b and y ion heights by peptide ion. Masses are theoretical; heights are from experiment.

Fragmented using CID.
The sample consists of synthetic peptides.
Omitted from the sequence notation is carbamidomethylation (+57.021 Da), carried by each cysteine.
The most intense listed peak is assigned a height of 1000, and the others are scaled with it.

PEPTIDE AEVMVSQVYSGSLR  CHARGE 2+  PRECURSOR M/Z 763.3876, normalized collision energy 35
288.203;44 "y2"
300.155;87 "b3"
375.235;79 "y3"
391.214;5 "y7^2"
431.196;108 "b4"
432.257;348 "y4"
455.243;14 "y8^2"
519.289;463 "y5"
530.264;249 "b5"
548.293;10 "y10^2"
613.814;78 "y11^2"
617.296;205 "b6"
663.348;198 "y12^2"
682.352;815 "y6"
745.355;896 "b7"
781.420;317 "y7"
844.423;493 "b8"
909.479;239 "y8"
996.511;1000 "y9"
1007.487;329 "b9"
1094.519;241 "b10"
1095.579;356 "y10"
1151.540;69 "b11"
1226.620;151 "y11"
1238.572;74 "b12"
1325.688;33 "y12"
1351.656;40 "b13"

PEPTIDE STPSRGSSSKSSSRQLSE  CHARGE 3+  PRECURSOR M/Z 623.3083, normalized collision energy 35
189.087;21 "b2"
235.092;31 "y2"
286.140;2 "b3"
337.167;1 "b7^2"
348.177;4 "y3"
380.683;2 "b8^2"
424.199;1 "b9^2"
447.220;11 "y8^2"
476.235;7 "y4"
488.246;20 "b10^2"
511.267;93 "y9^2"
529.273;13 "b5"
531.762;68 "b11^2"
554.783;163 "y10^2"
575.278;29 "b12^2"
586.294;5 "b6"
618.794;1 "b13^2"
632.336;18 "y5"
670.326;16 "y13^2"
673.326;11 "b7"
696.845;33 "b14^2"
719.368;59 "y6"
748.377;8 "y14^2"
760.358;31 "b8"
760.874;31 "b15^2"
791.893;29 "y15^2"
806.400;125 "y7"
817.416;151 "b16^2"
840.419;1000 "y16^2"
847.390;45 "b9"
860.932;73 "b17^2"
890.943;3 "y17^2"
893.432;270 "y8"
975.485;47 "b10"
1021.527;8 "y9"
1108.559;2 "y10"
1282.623;1 "y12"
1339.645;2 "y13"
1495.746;1 "y14"

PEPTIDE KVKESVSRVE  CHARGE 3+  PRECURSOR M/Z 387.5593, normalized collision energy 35
148.060;249 "y1"
178.636;11 "b3^2"
202.119;7 "y3^2"
228.171;49 "b2"
243.158;69 "b4^2"
247.129;17 "y2"
336.208;156 "b6^2"
338.685;218 "y6^2"
356.266;84 "b3"
403.206;59 "y7^2"
403.230;59 "y3"
457.775;86 "b8^2"
485.308;75 "b4"
490.262;1000 "y4"
507.309;437 "b9^2"
516.788;496 "y9^2"
572.340;44 "b5"
589.330;58 "y5"
671.409;7 "b6"
676.362;51 "y6"
805.405;19 "y7"

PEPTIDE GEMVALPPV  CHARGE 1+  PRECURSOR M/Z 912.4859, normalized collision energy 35
312.192;995 "y3"
318.112;13 "b3"
425.276;54 "y4"
488.217;74 "b5"
496.313;52 "y5"
601.301;1000 "b6"
698.354;151 "b7"
726.422;18 "y7"
795.407;942 "b8"

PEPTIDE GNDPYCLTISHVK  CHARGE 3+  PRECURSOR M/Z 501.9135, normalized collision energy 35
147.113;2 "y1"
172.072;53 "b2"
192.124;1 "y3^2"
235.640;4 "y4^2"
246.181;5 "y2"
287.099;76 "b3"
292.182;6 "y5^2"
342.706;9 "y6^2"
383.240;4 "y3"
384.151;2 "b4"
399.248;8 "y7^2"
470.272;21 "y4"
479.263;37 "y8^2"
547.215;4 "b5"
560.795;138 "y9^2"
583.356;20 "y5"
609.321;747 "y10^2"
629.780;7 "b11^2"
666.834;1000 "y11^2"
679.314;6 "b12^2"
684.404;13 "y6"
707.245;6 "b6"
723.856;3 "y12^2"
797.488;5 "y7"
820.329;3 "b7"
921.377;2 "b8"
957.519;2 "y8"
1120.582;1 "y9"
1121.493;1 "b10"

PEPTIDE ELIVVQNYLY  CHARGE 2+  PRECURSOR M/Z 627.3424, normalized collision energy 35
182.081;166 "y1"
243.134;82 "b2"
295.165;170 "y2"
356.218;147 "b3"
455.286;185 "b4"
458.229;74 "y3"
554.355;461 "b5"
572.271;339 "y4"
682.413;387 "b6"
700.330;473 "y5"
796.456;97 "b7"
799.398;245 "y6"
898.467;161 "y7"
959.520;543 "b8"
1011.551;29 "y8"
1072.604;1000 "b9"
1124.635;3 "y9"

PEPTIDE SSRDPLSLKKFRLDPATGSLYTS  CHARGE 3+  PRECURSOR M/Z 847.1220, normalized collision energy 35
272.130;3 "b5^2"
328.672;3 "b6^2"
331.172;29 "b3"
370.161;32 "y3"
428.730;11 "b8^2"
446.199;402 "b4"
483.245;11 "y4"
492.777;18 "b9^2"
543.252;7 "b5"
570.277;8 "y5"
627.298;29 "y6"
630.359;12 "b11^2"
640.828;14 "y12^2"
656.336;39 "b6"
728.346;89 "y7"
743.368;64 "b7"
764.952;63 "b13^2"
799.383;31 "y8"
856.452;174 "b8"
870.991;48 "b15^2"
896.436;1000 "y9"
906.510;399 "b16^2"
942.515;15 "y17^2"
957.034;203 "b17^2"
984.547;111 "b9"
985.545;279 "b18^2"
1011.463;85 "y10"
1029.061;236 "b19^2"
1047.583;364 "y19^2"
1105.097;12 "y20^2"
1112.642;11 "b10"
1124.547;12 "y11"
1217.658;8 "b22^2"
1226.663;2 "y22^2"
1259.711;3 "b11"
1280.648;18 "y12"
1415.812;2 "b12"
1427.717;26 "y13"
1528.896;1 "b13"
1555.812;15 "y14"
1643.923;19 "b14"
1683.906;1 "y15"
1740.976;1 "b15"

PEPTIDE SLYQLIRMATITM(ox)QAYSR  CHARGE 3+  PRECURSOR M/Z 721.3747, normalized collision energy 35
201.123;3 "b2"
213.111;25 "y3^2"
262.151;203 "y2"
364.187;70 "b3"
386.176;79 "y6^2"
425.214;617 "y3"
436.700;227 "y7^2"
492.245;65 "b4"
493.242;103 "y8^2"
496.251;325 "y4"
503.281;154 "b8^2"
538.800;175 "b9^2"
543.766;135 "y9^2"
579.285;101 "y10^2"
589.324;520 "b10^2"
605.329;157 "b5"
624.310;447 "y5"
644.805;31 "y11^2"
696.389;339 "b12^2"
771.345;524 "y6"
779.397;262 "y13^2"
835.939;146 "y14^2"
869.455;549 "b15^2"
872.393;1000 "y7"
874.515;319 "b7"
899.969;162 "y15^2"
950.987;118 "b16^2"
981.500;333 "y16^2"
985.477;346 "y8"
994.503;612 "b17^2"
1005.555;91 "b8"
1076.592;201 "b9"
1086.525;248 "y9"
1157.562;28 "y10"
1177.640;164 "b10"
1288.602;34 "y11"
1290.724;364 "b11"
1391.771;31 "b12"
1444.703;2 "y12"
1538.807;1 "b13"

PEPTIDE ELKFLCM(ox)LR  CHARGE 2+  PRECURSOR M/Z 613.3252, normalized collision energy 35
175.119;18 "y1"
243.134;12 "b2"
288.203;36 "y2"
298.138;4 "y4^2"
316.194;9 "b5^2"
354.680;20 "y5^2"
371.229;77 "b3"
396.210;3 "b6^2"
428.214;23 "y6^2"
435.238;63 "y3"
469.727;5 "b7^2"
492.262;883 "y7^2"
518.297;165 "b4"
526.269;8 "b8^2"
548.804;782 "y8^2"
595.269;591 "y4"
631.381;77 "b5"
708.353;692 "y5"
791.412;142 "b6"
855.422;1000 "y6"
938.447;7 "b7"
983.516;98 "y7"
1051.531;43 "b8"
1096.601;8 "y8"

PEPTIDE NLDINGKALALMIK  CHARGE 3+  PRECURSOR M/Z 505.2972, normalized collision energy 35
147.113;2 "y1"
196.122;1 "y3^2"
228.134;66 "b2"
252.664;2 "y4^2"
260.197;5 "y2"
288.183;4 "y5^2"
343.161;10 "b3"
344.725;5 "y6^2"
378.206;1 "b7^2"
380.243;3 "y7^2"
391.237;12 "y3"
413.725;4 "b8^2"
444.291;4 "y8^2"
456.245;9 "b4"
472.802;12 "y9^2"
504.321;1 "y4"
529.823;29 "y10^2"
562.327;4 "b11^2"
570.288;6 "b5"
575.359;36 "y5"
586.365;64 "y11^2"
627.310;5 "b6"
627.847;5 "b12^2"
643.879;1000 "y12^2"
684.389;6 "b13^2"
688.443;18 "y6"
700.421;72 "y13^2"
755.405;4 "b7"
759.480;8 "y7"
826.442;4 "b8"
887.575;1 "y8"
939.526;1 "b9"
944.596;1 "y9"
1010.563;1 "b10"
1058.639;1 "y10"
1123.647;1 "b11"
1171.723;1 "y11"
1254.688;1 "b12"

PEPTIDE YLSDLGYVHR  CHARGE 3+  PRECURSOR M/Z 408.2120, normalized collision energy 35
156.593;1 "y2^2"
175.119;11 "y1"
206.127;6 "y3^2"
277.155;135 "b2"
287.658;7 "y4^2"
312.178;22 "y2"
316.169;25 "y5^2"
364.187;6 "b3"
372.711;116 "y6^2"
411.246;10 "y3"
430.225;20 "y7^2"
473.741;1000 "y8^2"
479.214;16 "b4"
524.759;2 "b9^2"
530.283;76 "y9^2"
574.310;10 "y4"
592.298;2 "b5"
631.331;21 "y5"
649.319;11 "b6"
744.415;4 "y6"
812.383;5 "b7"
859.442;1 "y7"
911.451;1 "b8"
946.474;1 "y8"

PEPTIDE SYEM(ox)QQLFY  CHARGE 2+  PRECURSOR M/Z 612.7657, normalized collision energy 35
182.081;294 "y1"
251.103;27 "b2"
329.150;460 "y2"
380.145;14 "b3"
442.234;253 "y3"
527.181;185 "b4"
570.292;185 "y4"
655.239;139 "b5"
698.351;121 "y5"
783.298;279 "b6"
845.386;73 "y6"
896.382;903 "b7"
974.429;8 "y7"
1043.450;1000 "b8"
1137.492;1 "y8"

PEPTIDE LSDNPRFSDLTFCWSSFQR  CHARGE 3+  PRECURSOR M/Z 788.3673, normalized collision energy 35
269.143;13 "y4^2"
303.178;161 "y2"
316.150;41 "b3"
342.177;52 "b6^2"
405.698;40 "y6^2"
415.711;39 "b7^2"
430.193;41 "b4"
450.246;179 "y3"
459.227;19 "b8^2"
485.714;202 "y7^2"
516.741;68 "b9^2"
527.246;66 "b5"
537.278;466 "y4"
559.248;229 "y8^2"
573.283;75 "b10^2"
609.772;154 "y9^2"
624.310;1000 "y5"
683.347;144 "b6"
697.341;348 "b12^2"
723.827;90 "y11^2"
767.343;995 "y12^2"
777.356;374 "b13^2"
810.389;790 "y6"
830.416;96 "b7"
840.877;48 "y13^2"
870.396;335 "b14^2"
913.912;186 "b15^2"
917.448;70 "b8"
918.928;228 "y14^2"
957.428;151 "b16^2"
967.454;138 "y15^2"
970.420;702 "y7"
1024.476;96 "y16^2"
1030.962;80 "b17^2"
1032.474;197 "b9"
1081.989;201 "y17^2"
1094.991;122 "b18^2"
1117.488;319 "y8"
1125.505;81 "y18^2"
1145.559;137 "b10"
1218.536;102 "y9"
1246.606;176 "b11"
1331.620;41 "y10"
1393.675;105 "b12"
1446.647;14 "y11"
1533.679;7 "y12"
1553.705;25 "b13"
1680.748;3 "y13"
1739.785;1 "b14"
1826.817;2 "b15"